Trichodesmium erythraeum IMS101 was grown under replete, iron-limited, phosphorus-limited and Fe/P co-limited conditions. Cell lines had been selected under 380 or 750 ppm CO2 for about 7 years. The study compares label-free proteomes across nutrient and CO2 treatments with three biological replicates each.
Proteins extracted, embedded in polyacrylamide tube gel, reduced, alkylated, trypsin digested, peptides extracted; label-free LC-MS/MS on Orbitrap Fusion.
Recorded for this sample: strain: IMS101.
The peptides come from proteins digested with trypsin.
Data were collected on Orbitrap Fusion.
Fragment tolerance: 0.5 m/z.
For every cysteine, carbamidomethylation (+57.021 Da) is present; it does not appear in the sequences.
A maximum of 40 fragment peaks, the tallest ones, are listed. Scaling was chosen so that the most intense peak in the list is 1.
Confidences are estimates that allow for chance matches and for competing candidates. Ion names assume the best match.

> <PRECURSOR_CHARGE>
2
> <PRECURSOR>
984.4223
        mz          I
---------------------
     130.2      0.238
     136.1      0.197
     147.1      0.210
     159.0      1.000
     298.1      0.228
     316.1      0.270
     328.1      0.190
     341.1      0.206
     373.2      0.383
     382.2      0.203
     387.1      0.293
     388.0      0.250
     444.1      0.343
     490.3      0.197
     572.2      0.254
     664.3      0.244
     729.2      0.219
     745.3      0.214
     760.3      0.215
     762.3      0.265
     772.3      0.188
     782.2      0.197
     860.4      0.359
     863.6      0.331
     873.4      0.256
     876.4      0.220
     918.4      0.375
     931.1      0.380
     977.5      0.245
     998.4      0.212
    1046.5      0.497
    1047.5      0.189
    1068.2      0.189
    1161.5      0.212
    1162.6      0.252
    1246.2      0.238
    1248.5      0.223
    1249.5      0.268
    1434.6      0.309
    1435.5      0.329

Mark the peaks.
y1 at 147.1, imm(W) at 159.0, y3 at 373.2, b3-H2O at 387.1, y9-H2O²⁺ at 572.2, y6 at 745.3, y13²⁺ at 782.2, y7 at 860.4, y8 at 1046.5, y8 isotope at 1047.5, y9 at 1161.5, y10 at 1248.5, y12 at 1434.6, y12 isotope at 1435.5

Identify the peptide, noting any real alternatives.
#1 MSWEGESDWDENEIIK (very strong, 99%)

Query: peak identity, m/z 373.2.
m/z 373.2: y3, the last 3 residues (IIK), charge 1+.

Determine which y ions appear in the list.
y1, y3, y6, y7, y8, y9, y10, y12 and y13.

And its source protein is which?
Chromophore lyase CpcS/CpeS 3 (cpcS3, Q10XB0), residues 67 to 82.